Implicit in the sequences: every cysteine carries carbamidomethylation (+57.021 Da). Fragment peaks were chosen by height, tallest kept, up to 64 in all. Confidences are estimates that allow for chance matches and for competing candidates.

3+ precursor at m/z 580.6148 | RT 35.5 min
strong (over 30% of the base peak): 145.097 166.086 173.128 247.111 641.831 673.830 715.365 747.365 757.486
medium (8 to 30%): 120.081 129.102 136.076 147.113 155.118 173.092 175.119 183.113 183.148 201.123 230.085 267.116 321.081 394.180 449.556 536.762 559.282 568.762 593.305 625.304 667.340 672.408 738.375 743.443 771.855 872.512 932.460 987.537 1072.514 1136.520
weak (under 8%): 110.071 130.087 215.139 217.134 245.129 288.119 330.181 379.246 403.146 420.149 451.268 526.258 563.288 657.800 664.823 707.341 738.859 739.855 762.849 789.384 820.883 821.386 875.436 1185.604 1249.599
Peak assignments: 110.07 immonium H; 120.08 immonium F; 136.08 immonium Y; 175.12 y1; 183.11 b2-CH4SO; 247.11 b2; 288.12 internal ASE; 330.18 b3-CH4SO; 394.18 b3; 449.56 y12+++; 451.27 y3; 536.76 y10-CH4SO++; 559.28 p-CH4SO+++; 563.29 y4-NH3; 568.76 y10++; 593.31 y11-CH4SO++; 625.30 y11++; 641.83 y12-CH4SO++; 664.82 y12-H2O++; 667.34 y5; 673.83 y12++; 715.37 y13-CH4SO++; 738.38 y6; 747.37 y13++; 820.88 y14++; 821.39 y14++ isotope; 875.44 y7; 932.46 y8; 1072.51 y10-CH4SO; 1136.52 y10; 1185.60 y11-CH4SO; 1249.60 y11
Putative IDs:
#1 VM(+15.99)FPLGM(+15.99)GHASEYIR (99%)
Molecular formula: C77H118N20O22S2
Error: +3.1 ppm
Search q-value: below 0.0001
Source protein: Ubiquinone biosynthesis monooxygenase COQ6, mitochondrial (COQ6, A0A8D2ZQV7)
Species: Scophthalmus maximus
Order not shown by the fragments: G6-M7, S11-E12, Y13-I14

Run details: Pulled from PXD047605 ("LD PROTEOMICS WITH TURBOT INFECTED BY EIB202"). Species sampled: Scophthalmus maximus. Sample details: material: liver lipid droplets; time: 48 hours post-injection; treatment: PBS injection (control). Enzyme used for proteolysis: trypsin. The measurements used Q Exactive HF as the mass spectrometer and HCD for fragmentation.